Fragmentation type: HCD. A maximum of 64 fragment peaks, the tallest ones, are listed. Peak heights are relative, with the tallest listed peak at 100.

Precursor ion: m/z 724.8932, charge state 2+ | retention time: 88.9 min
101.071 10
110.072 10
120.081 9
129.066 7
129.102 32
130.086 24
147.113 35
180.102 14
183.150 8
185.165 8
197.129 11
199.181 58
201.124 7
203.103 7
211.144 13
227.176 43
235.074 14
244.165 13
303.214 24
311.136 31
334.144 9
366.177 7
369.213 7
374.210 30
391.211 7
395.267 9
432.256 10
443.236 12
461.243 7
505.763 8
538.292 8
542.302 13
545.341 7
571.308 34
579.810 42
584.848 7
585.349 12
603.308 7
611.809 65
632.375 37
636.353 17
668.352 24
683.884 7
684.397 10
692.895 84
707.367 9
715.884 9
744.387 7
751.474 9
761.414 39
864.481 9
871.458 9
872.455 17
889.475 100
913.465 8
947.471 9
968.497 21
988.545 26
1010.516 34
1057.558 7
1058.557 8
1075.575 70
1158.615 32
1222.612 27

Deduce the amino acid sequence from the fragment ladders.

A neutral mass of 1447.772 Da follows from the precursor at m/z 724.8932 with charge 2+.

y fragments, read from the C-terminus, starting with one water and one proton (19.018):
y1 147.113: +128.095 = K
y2 303.214: +156.101 = R
y3 432.256: +129.042 = E
y4 545.341: +113.085 = L/I
y5 632.375: +87.034 = S
y6 761.414: +129.039 = E
y7 889.475: +128.061 = Q
y8 988.545: +99.070 = V
y9 1075.575: +87.030 = S
y10 1222.612: +147.037 = M(+15.99)
Step from the final y ion to the whole peptide (MH+): 226.17 = possibly L/I + L/I

b ions read from the N-terminal end; the starting point is a proton (1.007):
b2 227.176: +226.169 = possibly L/I + L/I
b3 374.210: +147.034 = M(+15.99)
b4 461.243: +87.033 = S

Combined: <226.169>M[Oxidation]SVQESLERK. These steps give only the mass of each gap. L is written for L/I.

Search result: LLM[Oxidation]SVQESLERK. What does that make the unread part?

226.169 = LL (calculated 226.168)
Total: 1447.770 Da calculated, 1447.772 Da from the precursor.

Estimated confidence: 0.99
Interpreted peaks: y1 147.113, y2 303.214, y3 432.256, y4 545.341, y5 632.375, y6 761.414, y7 889.475, y8 988.545, y9 1075.575, y9++ 538.292, y10 1222.612, y10++ 611.809, y11++ 668.352, b2 227.176, b3 374.210, b4 461.243, y1-H2O 129.102, y1-NH3 130.086, y6-NH3 744.387, y7-H2O 871.458, y7-NH3 872.455, y9-H2O 1057.558, y9-NH3 1058.557, y10-CH4SO 1158.615, y10-CH4SO++ 579.810, y11-CH4SO++ 636.353, b4-H2O 443.236, b5-H2O 542.302, a2 199.181, precursor-CH4SO++ 692.895, precursor-H2O++ 715.884, int(SL) 201.124, int(M[Oxidation]S) 235.074, int(M[Oxidation]SV) 334.144, imm. Q 101.071